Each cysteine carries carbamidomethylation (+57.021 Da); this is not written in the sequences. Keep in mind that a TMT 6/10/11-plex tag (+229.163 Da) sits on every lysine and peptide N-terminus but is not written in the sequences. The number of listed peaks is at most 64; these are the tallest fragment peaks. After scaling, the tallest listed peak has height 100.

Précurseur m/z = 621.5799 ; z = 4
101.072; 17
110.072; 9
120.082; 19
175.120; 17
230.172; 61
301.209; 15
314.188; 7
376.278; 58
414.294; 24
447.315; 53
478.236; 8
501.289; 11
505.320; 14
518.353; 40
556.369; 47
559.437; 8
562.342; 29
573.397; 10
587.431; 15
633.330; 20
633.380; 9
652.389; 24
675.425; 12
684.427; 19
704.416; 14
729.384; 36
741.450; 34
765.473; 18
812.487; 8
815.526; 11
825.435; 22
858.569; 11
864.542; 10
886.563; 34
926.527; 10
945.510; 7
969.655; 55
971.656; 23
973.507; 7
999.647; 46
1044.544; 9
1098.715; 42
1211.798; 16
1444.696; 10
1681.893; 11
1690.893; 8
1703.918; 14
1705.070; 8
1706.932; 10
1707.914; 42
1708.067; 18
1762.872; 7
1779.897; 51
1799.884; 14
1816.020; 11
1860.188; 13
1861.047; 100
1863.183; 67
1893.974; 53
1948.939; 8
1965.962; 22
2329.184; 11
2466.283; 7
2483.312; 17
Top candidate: ALAAQGANIIVNGFGDADAAK and a calcium ion in place of two protons (+37.947 Da), position not fixed by the fragments 90%
From protein: D-beta-hydroxybutyrate dehydrogenase (hbdH1, Q9X6U2)
Neutral mass: 2482.290 Da
Peak annotations:
101.072  imm Q
120.082  imm F
230.172  whole tag
301.209  b1+
376.278  y1+
414.294  b2+
447.315  y2+
518.353  y3+
556.369  b4+
633.380  y4+
684.427  b5+
704.416  y5+
741.450  b6+
812.487  b7+
926.527  b8+
1444.696  y12+
1762.872  b16-NH3+
1779.897  b16+
1799.884  y16+
1948.939  b18-NH3+
1965.962  b18+
2483.312  parent+

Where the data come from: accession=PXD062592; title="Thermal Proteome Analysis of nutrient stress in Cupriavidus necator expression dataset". The sample analysed here came from Cupriavidus necator H16. Cells lysed in urea or heated over a 30–100 °C gradient then lysed; tryptic digestion, TMT-10plex labelling for thermal profiling; nano-LC C18, 300 min gradient; Q Exactive positive mode, top-12 DDA HCD; MaxQuant search. Conditions of this sample: strain: H16; material: cells. The digestion used trypsin. Mass spectrometer used: Q Exactive. Note that fragments of known charge are reported as if singly charged.